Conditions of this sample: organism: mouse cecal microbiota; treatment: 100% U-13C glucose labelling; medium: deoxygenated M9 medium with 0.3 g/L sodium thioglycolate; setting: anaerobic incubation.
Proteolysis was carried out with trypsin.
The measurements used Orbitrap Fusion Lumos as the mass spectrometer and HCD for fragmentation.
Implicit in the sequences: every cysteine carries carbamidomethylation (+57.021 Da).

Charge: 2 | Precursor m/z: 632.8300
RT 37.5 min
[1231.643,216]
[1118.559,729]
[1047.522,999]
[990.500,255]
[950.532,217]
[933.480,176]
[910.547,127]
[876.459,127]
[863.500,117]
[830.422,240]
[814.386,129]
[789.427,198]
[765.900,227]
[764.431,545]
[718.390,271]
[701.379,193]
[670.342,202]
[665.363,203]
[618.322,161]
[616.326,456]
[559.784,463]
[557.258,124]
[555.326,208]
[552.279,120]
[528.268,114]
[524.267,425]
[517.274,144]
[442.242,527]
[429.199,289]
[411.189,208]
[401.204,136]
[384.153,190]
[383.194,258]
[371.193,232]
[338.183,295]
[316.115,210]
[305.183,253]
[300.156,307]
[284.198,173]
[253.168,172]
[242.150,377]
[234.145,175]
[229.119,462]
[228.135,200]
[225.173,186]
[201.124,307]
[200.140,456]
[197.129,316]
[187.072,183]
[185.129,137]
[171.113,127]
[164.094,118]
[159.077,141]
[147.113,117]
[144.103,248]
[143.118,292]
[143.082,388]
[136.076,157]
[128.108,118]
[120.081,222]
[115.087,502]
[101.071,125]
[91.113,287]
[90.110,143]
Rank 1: DAQSVVIVDYR
Probability correct: 90%
PTMs: none | Calculated mass: 1263.6459 Da | Error: -0.4 ppm | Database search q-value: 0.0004
Peak labels: 338.183: y2; 552.279: y4; 665.363: y5; 764.431: y6; 863.500: y7; 950.532: y8; 187.072: b2; 384.153: b4-18; 159.077: a2; 101.071: Q immonium; 136.076: Y immonium